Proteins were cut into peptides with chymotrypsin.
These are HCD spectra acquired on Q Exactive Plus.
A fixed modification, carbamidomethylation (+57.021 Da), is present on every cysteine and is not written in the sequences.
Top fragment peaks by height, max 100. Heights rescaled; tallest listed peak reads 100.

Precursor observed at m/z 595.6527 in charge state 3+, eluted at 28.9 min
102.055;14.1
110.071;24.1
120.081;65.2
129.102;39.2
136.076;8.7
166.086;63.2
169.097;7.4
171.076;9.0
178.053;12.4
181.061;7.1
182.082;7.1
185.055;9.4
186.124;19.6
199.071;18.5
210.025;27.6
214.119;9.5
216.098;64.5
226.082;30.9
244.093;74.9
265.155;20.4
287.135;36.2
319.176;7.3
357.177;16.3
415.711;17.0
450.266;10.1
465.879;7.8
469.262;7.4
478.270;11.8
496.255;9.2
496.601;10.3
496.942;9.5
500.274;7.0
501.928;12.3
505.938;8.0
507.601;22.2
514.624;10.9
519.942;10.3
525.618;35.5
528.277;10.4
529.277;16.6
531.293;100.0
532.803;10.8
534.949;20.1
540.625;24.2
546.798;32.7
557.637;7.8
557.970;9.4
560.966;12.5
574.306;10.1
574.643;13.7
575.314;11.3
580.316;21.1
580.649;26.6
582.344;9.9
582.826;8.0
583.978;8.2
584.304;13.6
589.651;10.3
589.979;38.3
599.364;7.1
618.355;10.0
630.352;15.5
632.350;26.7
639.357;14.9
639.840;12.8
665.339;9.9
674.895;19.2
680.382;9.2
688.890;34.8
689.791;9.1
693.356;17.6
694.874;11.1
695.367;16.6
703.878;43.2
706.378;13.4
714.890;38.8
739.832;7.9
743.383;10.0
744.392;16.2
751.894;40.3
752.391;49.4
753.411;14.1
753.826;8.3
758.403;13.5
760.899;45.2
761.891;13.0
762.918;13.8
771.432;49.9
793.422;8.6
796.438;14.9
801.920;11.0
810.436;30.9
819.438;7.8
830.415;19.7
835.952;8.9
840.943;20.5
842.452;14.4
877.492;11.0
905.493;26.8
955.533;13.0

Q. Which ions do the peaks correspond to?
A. 166.086 = y1 +F, 265.155 = y2 +V, 693.356 = y6, 830.415 = y7 +H, 415.711 = y7^2+, 714.890 = y12^2+, 771.432 = y13^2+ +I, 514.624 = y13^3+, 835.952 = y14^2+ +E, 557.637 = y14^3+, 244.093 = b2 +NE, 357.177 = b3 +I, 842.452 = b7, 955.533 = b8 +I, 478.270 = b8^2+, 546.798 = b9^2+ +H, 575.314 = b10^2+ +G, 703.878 = b12^2+ +EK, 760.899 = b13^2+ +N, 810.436 = b14^2+ +V, 706.378 = y12-17^2+, 762.918 = y13-17^2+, 226.082 = b2-18, 469.262 = b8-18^2+, 694.874 = b12-18^2+, 695.367 = b12-17^2+, 751.894 = b13-18^2+, 752.391 = b13-17^2+, 801.920 = b14-17^2+, 216.098 = a2, 589.651 = parent-18^3+, 589.979 = parent-17^3+, 186.124 = int NV-28, 214.119 = int NV, 102.055 = imm. E, 110.071 = imm. H, 120.081 = imm. F, 557.970 = y14^3+ iso1

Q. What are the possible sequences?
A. NEINSRKIHGEKNVF [very strong]